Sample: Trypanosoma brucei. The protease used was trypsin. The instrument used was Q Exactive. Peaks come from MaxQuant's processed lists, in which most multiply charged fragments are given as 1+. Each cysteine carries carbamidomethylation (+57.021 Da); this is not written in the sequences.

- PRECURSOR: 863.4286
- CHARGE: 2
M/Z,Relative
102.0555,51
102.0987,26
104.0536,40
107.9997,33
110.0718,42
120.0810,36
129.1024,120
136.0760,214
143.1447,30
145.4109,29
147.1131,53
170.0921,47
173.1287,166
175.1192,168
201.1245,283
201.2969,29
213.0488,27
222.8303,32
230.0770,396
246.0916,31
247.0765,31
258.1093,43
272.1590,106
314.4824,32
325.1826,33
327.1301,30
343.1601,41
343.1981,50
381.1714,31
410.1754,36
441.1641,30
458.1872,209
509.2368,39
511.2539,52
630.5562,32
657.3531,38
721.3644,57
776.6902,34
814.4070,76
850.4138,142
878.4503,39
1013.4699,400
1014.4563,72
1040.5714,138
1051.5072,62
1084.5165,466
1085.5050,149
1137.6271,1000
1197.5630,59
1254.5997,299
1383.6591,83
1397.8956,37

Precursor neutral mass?
1724.843 Da. Working: subtract the proton mass 1.00728 from the m/z, then multiply by 2.

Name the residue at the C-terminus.
That is arginine (R).

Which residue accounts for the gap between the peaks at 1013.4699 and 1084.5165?
A residue mass of 71.0371, that of alanine (A), matches the observed gap of 71.0466.

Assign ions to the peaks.
102.0555 = immonium E, 136.0760 = immonium Y, 173.1287 = a2, 175.1192 = y1, 201.1245 = b2, 258.1093 = AEG internal, 272.1590 = b3, 325.1826 = b4-H2O, 343.1981 = b4, 511.2539 = b6-H2O, 721.3644 = y6, 850.4138 = y7, 1013.4699 = y8, 1084.5165 = y9, 1254.5997 = y11, 1383.6591 = y12

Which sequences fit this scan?
#1 SLAAEGIAYECATTIR: 99%

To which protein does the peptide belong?
AAA ATPase, putative (Tb11.01.4940, Q382K0), residues 1085 to 1100.

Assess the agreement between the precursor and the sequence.
Calculated m/z 863.4274 implies an error of +1.3 ppm.